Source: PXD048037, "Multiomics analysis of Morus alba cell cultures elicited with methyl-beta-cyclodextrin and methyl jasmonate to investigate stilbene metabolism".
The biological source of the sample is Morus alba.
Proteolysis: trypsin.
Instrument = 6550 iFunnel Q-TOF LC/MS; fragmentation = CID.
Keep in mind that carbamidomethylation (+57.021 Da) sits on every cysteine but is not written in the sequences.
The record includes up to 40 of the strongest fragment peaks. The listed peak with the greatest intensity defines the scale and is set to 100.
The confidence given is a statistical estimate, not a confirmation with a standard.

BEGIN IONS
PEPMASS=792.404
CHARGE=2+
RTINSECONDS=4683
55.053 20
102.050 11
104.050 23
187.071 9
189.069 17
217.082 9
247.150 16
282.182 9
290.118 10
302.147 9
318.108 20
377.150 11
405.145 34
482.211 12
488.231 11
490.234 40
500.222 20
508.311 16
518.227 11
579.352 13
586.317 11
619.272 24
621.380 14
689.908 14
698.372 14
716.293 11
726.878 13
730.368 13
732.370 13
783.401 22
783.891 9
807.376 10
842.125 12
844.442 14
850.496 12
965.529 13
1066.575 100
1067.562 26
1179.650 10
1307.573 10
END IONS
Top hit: MGESITDGTLATFLK (confidence 0.99)
Modified residues: none
Theoretical neutral mass: 1582.7913 Da
Share of listed intensity explained: 64%
Bonds covered: 9 of 14
From protein: dihydrolipoyllysine-residue succinyltransferase (L484_011938, W9R4B7)
Position in protein: 64-78
Stretches of unproven order: G8-L10, T12-K15
Identified fragments: [(187.071, "internal GE"), (189.069, "b2"), (217.082, "internal ES"), (290.118, "a3"), (318.108, "b3"), (377.150, "a4"), (405.145, "b4"), (490.234, "a5"), (500.222, "b5-H2O"), (508.311, "y4"), (518.227, "b5"), (579.352, "y5"), (619.272, "b6"), (698.372, "y13 2+"), (716.293, "b7-H2O"), (726.878, "y14 2+"), (783.401, "precursor-H2O 2+"), (783.891, "precursor-NH3 2+"), (850.496, "y8"), (965.529, "y9"), (1066.575, "y10"), (1179.650, "y11")]